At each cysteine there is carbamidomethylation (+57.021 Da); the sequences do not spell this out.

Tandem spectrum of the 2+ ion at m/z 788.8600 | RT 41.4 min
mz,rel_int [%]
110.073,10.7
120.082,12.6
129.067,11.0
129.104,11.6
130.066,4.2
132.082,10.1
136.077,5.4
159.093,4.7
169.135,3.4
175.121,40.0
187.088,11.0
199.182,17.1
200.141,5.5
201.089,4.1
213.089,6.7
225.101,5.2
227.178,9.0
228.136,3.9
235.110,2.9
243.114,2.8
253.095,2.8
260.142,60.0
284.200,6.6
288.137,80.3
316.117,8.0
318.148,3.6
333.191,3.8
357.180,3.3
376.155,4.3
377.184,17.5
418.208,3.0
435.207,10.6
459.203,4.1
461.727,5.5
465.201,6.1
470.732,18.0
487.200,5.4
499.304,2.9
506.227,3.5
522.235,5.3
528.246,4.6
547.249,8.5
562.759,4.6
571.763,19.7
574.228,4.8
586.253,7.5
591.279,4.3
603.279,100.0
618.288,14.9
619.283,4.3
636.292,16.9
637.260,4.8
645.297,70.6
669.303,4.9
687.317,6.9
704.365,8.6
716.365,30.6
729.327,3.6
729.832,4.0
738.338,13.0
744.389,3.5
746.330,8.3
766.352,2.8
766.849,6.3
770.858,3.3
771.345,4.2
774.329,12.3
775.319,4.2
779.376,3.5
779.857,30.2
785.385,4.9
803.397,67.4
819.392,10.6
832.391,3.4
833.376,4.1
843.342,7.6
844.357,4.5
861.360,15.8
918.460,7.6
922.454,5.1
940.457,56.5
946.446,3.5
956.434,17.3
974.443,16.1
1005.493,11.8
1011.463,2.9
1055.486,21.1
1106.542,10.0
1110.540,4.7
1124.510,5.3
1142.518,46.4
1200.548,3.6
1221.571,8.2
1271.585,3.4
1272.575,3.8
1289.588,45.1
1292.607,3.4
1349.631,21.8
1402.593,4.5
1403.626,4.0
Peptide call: TWFSDHSLPESDR
Est. probability: 0.99
Formula: C69H97N19O24
Precursor error: +6.4 ppm
Intensity explained: 73%
Bonds covered: 11 of 12
Source protein: Testis-specific Y-encoded-like protein 6 (TSPYL6, Q8N831)
Residues: 352-364
Species: Homo sapiens
Fragment assignments:
ion	m/z
y5	603.28
b2	288.14
y11^2+	645.30
y7	803.40
a2	260.14
y8	940.46
y10	1142.52
y11	1289.59
y1	175.12
y6	716.37
precursor-H2O^2+	779.86
y9	1055.49
y10^2+	571.76
y8^2+	470.73
y3	377.18
b8-H2O	956.43
y11-H2O^2+	636.29
b8	974.44
b7	861.36
y12^2+	738.34
immonium F	120.08
b6	774.33
immonium H	110.07
b3	435.21
a6	746.33
b7-H2O	843.34
y5-NH3	586.25
y8-H2O^2+	461.73
internal-FSDH	487.20
b4	522.24
y10-H2O	1124.51
internal-HS	225.10
y8-H2O	922.45
y7-H2O	785.39
immonium W	159.09
y9^2+	528.25
y10-H2O^2+	562.76
b12	1402.59
y12-NH3^2+	729.83
b10	1200.55
y12-H2O^2+	729.33
a8	946.45
y4	506.23
y11-H2O	1271.59
internal-FS	235.11
internal-DH	253.10

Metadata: Sampled organism(s): Homo sapiens. Precursor fragmentation: HCD.